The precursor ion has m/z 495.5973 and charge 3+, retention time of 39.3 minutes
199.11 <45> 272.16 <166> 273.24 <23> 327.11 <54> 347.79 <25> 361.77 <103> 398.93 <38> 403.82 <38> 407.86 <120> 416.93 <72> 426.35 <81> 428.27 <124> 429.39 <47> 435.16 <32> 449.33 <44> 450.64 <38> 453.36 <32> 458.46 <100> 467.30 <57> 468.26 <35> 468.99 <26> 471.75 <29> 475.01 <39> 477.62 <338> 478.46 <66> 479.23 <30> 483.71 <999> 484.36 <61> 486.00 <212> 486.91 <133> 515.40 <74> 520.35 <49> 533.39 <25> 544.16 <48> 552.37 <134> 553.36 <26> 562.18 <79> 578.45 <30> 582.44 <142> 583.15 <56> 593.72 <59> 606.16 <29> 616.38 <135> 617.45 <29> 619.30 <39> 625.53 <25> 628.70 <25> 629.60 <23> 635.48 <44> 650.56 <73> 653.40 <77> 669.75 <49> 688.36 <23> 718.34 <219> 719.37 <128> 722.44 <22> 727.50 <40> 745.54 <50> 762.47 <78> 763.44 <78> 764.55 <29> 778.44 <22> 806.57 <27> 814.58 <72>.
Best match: HMIAVTSETSPLAK [0.98]
Modified residues: none; Chemical formula: C64H109N17O21S; Calculated mass: 1483.7705 Da; Intensity explained: 26%; Bond coverage: 7 of 13; Observed mass: 1483.770 Da; Order not fixed by the main ion series: H1-A4, P11-K14
Annotation: {"y4": 428.27, "y5": 515.40, "y6": 616.38, "y7": 745.54, "y9^2+": 467.30, "b4": 453.36, "b6": 653.40, "b9^2+": 486.00, "y8-H2O^2+": 407.86, "y9-H2O^2+": 458.46, "b7-H2O^2+": 361.77, "b8-H2O^2+": 426.35, "b5 or y11^2+": 552.37, "y4 isotope": 429.39, "y6 isotope": 617.45}

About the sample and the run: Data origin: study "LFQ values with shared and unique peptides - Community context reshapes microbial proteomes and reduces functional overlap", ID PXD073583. The sample: medium: YCFA medium. The protease used was trypsin. Fragmentation method: CID. The fragment scans are low resolution (about ±0.5 m/z).